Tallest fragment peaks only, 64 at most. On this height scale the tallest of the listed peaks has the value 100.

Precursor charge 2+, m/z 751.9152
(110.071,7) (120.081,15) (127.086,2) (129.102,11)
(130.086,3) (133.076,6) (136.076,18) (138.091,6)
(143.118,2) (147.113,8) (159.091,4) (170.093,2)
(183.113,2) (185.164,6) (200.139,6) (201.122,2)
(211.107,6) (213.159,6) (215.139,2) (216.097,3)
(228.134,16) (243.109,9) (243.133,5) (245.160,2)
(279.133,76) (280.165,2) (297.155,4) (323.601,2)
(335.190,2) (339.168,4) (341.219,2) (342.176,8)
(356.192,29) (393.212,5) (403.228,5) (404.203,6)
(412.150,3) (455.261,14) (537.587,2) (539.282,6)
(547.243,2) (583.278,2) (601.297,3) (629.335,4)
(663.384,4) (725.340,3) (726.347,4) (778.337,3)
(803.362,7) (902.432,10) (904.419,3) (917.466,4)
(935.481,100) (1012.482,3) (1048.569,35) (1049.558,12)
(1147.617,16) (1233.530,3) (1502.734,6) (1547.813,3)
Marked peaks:
y(1) +K	147.113
y(3) +ST	335.190
y(5) +GF	539.282
y(6) +E(cam)	725.340
y(8) +PL	935.481
y(9) +L	1048.569
b(2) +IN	228.134
b(3) +Q	356.192
b(4) +V	455.261
y(1)-H2O	129.102
y(1)-NH3	130.086
y(8)-H2O	917.466
b(2)-NH3	211.107
b(3)-NH3	339.168
a(2)	200.139
int(VL-CO)	185.164
int(VL)	213.159
int(NQ)	243.109
int(QVL)	341.219
int(NQV)	342.176
int(PLE(cam)GF)	601.297
imm(F)	120.081
Likeliest peptide: INQVLPLE(cam)GFSTK (prob. 75%)
Precursor neutral mass: 1501.816 Da

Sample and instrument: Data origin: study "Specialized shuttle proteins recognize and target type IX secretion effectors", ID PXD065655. The sample material stems from Flavobacterium johnsoniae. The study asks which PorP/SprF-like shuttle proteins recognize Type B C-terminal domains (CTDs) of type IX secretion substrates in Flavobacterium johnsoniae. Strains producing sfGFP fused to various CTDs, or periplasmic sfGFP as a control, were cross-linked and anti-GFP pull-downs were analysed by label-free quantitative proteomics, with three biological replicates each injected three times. Conditions of this sample: strain: CJ1827 (streptomycin-resistant derivative of ATCC 17061); material: cell lysate; medium: Casitone Yeast Extract (CYE); extract: anti-GFP co-immunoprecipitation after DSSO cross-linking. Digestion of the proteins employed trypsin. Acquisition instrument: Q Exactive Plus. Fragments with a clear isotope pattern were recalculated as singly charged ions.